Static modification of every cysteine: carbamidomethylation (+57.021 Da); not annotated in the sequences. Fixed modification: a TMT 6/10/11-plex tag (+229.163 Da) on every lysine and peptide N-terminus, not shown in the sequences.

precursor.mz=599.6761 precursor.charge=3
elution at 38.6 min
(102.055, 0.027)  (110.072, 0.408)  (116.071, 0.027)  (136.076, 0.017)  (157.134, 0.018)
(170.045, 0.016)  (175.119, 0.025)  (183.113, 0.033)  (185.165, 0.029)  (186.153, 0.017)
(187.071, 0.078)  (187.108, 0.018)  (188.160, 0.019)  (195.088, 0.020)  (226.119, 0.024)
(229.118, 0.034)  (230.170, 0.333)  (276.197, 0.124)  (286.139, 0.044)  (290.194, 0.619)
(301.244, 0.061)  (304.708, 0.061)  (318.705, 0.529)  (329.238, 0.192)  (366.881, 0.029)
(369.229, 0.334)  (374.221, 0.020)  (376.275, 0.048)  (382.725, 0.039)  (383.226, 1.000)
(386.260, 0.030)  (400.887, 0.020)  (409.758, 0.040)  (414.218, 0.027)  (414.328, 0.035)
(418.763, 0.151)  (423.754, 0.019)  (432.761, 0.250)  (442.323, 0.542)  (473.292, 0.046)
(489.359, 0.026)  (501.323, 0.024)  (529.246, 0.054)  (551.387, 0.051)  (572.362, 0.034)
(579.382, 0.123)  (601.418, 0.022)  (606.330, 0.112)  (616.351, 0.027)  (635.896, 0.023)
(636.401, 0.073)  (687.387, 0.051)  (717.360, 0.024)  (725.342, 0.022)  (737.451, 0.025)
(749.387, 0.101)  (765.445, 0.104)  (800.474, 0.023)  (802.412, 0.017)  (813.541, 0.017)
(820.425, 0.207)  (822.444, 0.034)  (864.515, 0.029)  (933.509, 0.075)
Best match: VLHGEVIAE[Methyl]KDD
Confidence in the match: 0.90
PTMs: methylation on E9
Formula: C74[13C]8H135N17[15N]2O25
Explained intensity: 79%
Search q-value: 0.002
From protein: Very-long-chain (3R)-3-hydroxyacyl-CoA dehydratase 1 (Hacd1, Q9QY80)
Position in protein: 270-281
Taxon: Mus musculus
Residues the ladder does not order: K10-D12
Identified fragments: {"b5 2+": 383.226, "b3 2+": 290.194, "b2": 442.323, "b4 2+": 318.705, "H immonium": 110.072, "tag ion": 230.170, "b6 2+": 432.761, "y5": 820.425, "b1": 329.238, "b3": 579.382, "y3": 606.330, "b5": 765.445, "y4": 749.387, "int(GE)": 187.071, "y6": 933.509, "b4": 636.401, "a1": 301.244, "int(AE[Methyl]KD)": 687.387, "a3": 551.387, "int(KD)": 473.292, "int(GEV)": 286.139, "a2": 414.328, "int(EV)": 229.118, "int(AE[Methyl]K)": 572.362, "b6": 864.515, "E immonium": 102.055, "int(E[Methyl]KD)": 616.351, "a5": 737.451, "int(E[Methyl]K)": 501.323, "int(HG)": 195.088, "b5-H2O 2+": 374.221, "b6-H2O 2+": 423.754, "y5-H2O": 802.412}

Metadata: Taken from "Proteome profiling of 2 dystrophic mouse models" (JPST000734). Source organism: Mus musculus. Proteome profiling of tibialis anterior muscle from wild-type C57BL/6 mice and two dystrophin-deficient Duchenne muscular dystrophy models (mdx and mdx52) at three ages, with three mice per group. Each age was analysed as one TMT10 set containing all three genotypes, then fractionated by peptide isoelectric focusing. Experimental condition: strain: C57BL/6 background; material: tibialis anterior muscle; health: mixed: healthy and Duchenne muscular dystrophy models; multiplexed genotypes: wild type, mdx, mdx52 (3 mice each); fraction: IEF fraction 68. Proteins were subjected to digestion with trypsin. MS2 spectra: HCD, acquired on Q Exactive.